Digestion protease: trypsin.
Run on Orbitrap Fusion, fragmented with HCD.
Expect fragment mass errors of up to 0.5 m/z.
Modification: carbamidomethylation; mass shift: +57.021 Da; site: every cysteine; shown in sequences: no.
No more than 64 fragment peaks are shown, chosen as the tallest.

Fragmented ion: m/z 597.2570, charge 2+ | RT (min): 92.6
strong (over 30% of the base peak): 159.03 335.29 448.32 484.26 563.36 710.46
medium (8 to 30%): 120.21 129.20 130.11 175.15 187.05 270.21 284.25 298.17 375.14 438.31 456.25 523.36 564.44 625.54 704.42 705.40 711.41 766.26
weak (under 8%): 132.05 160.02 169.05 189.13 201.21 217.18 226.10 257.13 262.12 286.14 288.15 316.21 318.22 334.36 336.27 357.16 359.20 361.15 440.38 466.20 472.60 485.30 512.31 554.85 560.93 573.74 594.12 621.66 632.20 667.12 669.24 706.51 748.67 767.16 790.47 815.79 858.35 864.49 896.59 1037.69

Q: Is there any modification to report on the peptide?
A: Yes. What should be reported: cyclisation to pyroglutamate on the N-terminus.

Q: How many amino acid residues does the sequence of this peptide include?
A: A total of 9 residues.

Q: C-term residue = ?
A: R (arginine).

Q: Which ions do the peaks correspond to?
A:
* 175.15 = y1 +R
* 335.29 = y2 +C
* 448.32 = y3 +L
* 563.36 = y4 +D
* 710.46 = y5 +F
* 896.59 = y6 +W
* 169.05 = b2 +(-17.03)-QG
* 298.17 = b3 +E
* 484.26 = b4 +W
* 318.22 = y2-17
* 466.20 = b4-18
* 270.21 = a3
* 456.25 = a4
* 120.21 = Imm-F
* 159.03 = Imm-W
* 485.30 = b4 isotope
* 564.44 = y4 isotope
* 711.41 = y5 isotope

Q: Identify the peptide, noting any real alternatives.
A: (-17.03)-QGEWFDLCR, probability 99%